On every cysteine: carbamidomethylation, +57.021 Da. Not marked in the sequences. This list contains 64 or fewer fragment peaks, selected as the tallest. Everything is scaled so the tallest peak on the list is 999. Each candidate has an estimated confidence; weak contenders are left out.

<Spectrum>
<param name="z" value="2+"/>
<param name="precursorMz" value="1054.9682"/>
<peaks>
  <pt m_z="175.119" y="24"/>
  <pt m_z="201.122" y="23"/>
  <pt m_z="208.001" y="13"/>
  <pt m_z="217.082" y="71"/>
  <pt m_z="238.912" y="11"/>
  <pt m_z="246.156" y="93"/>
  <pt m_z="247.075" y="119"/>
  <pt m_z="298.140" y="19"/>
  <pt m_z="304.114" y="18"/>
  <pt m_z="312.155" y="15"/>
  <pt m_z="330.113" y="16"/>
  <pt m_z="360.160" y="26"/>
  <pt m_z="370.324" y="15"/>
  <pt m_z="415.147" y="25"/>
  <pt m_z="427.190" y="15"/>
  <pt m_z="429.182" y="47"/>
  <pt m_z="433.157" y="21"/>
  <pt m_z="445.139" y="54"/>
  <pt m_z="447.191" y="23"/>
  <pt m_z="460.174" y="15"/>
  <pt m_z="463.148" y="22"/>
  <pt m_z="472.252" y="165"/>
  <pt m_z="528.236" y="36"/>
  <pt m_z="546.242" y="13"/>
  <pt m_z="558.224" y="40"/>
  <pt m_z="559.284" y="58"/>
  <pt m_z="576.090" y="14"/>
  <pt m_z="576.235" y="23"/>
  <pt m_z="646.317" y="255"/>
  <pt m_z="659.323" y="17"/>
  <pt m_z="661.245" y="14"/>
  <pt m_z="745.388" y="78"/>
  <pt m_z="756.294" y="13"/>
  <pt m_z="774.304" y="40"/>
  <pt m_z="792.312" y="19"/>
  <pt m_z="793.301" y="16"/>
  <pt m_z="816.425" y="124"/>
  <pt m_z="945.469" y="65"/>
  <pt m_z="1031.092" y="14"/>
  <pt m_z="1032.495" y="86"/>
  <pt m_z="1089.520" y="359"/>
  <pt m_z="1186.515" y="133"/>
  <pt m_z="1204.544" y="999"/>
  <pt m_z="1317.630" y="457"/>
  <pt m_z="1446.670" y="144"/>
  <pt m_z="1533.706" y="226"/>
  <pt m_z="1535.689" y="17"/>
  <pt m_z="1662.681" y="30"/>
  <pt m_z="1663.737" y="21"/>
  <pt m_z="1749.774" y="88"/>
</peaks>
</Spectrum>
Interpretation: MDISESEIN[Deamidated]GSEAVSSPEAR (confidence 99%)
Formula: C84H137N23O38S
Mass error: +0.1 ppm
Explained intensity: 88%
Cleavages seen: 17 of 19
Protein: Uncharacterized protein LOC113503390 (LOC113503390, A0A7E5WL96)
Residues: 558-577
Taxon: Trichoplusia ni
Observed mass: 2107.922 Da
What each peak is: y(1) = 175.119 | IS internal = 201.122 | SE internal = 217.082 | y(2) = 246.156 | b(2) = 247.075 | PEA internal = 298.140 | SES internal = 304.114 | b(3) = 360.160 | b(4)-H2O = 429.182 | SESE internal = 433.157 | b(4) = 447.191 | y(4) = 472.252 | b(5)-H2O = 558.224 | y(5) = 559.284 | b(5) = 576.235 | y(6) = 646.317 | y(13)++ = 659.323 | y(7) = 745.388 | b(7)-H2O = 774.304 | b(7) = 792.312 | y(8) = 816.425 | y(9) = 945.469 | y(10) = 1032.495 | y(11) = 1089.520 | y(12) = 1204.544 | y(13) = 1317.630 | y(14) = 1446.670 | y(15) = 1533.706 | y(17) = 1749.774

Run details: Species in the dataset: Spodoptera frugiperda and Trichoplusia ni. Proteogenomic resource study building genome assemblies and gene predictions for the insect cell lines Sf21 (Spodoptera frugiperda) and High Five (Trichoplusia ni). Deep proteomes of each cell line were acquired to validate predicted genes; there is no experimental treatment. Protein cleavage by trypsin. Note that fragments of known charge are reported as if singly charged.